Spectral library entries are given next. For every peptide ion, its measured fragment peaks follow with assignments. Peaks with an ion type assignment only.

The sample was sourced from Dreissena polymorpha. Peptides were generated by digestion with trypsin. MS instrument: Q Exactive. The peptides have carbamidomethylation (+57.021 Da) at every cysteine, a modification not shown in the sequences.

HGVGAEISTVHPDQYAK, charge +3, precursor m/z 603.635
129.102	999	y1-H2O
130.087	347	y1-NH3
136.076	347	Y immonium
147.113	721	y1
167.093	63	a2
195.088	435	b2
218.150	168	y2
258.109	84	GAE internal
276.145	190	b3-H2O
294.154	136	b3
341.145	254	PDQ internal
361.186	232	y6^2
381.216	65	y3
429.708	143	y7^2
509.267	136	y4
551.255	381	b6
624.294	111	y5
650.813	73	b13^2
664.341	195	b7
714.842	159	b14^2
721.354	825	y6
733.363	125	b8-H2O
751.367	163	b8
834.405	154	b9-H2O
852.421	73	b9
858.408	175	y7
933.491	226	b10-H2O
951.472	220	b10
957.473	66	y8
1088.541	71	b11
1145.558	113	y10
Certainty: 0.99

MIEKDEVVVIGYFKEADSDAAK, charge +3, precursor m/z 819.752
171.113	158	IG internal
201.123	70	y2-NH3
217.137	999	a2
218.149	199	y2
245.132	244	b2
289.187	198	y3
344.146	232	DEV internal
443.213	196	DEVV internal
491.247	310	y5
541.257	71	y10^2
607.331	150	b11^2
617.297	65	b5
651.307	100	y12^2
677.312	240	y7
707.845	163	y13^2
746.334	178	b6
806.347	371	y8
845.408	265	b7
934.455	318	y9
944.468	405	b8
978.475	82	y18^2
1043.547	247	b9
1081.512	358	y10
1107.041	99	y20^2
1244.578	161	y11
1301.602	605	y12
1414.689	257	y13
1513.780	166	y14
Certainty: 0.90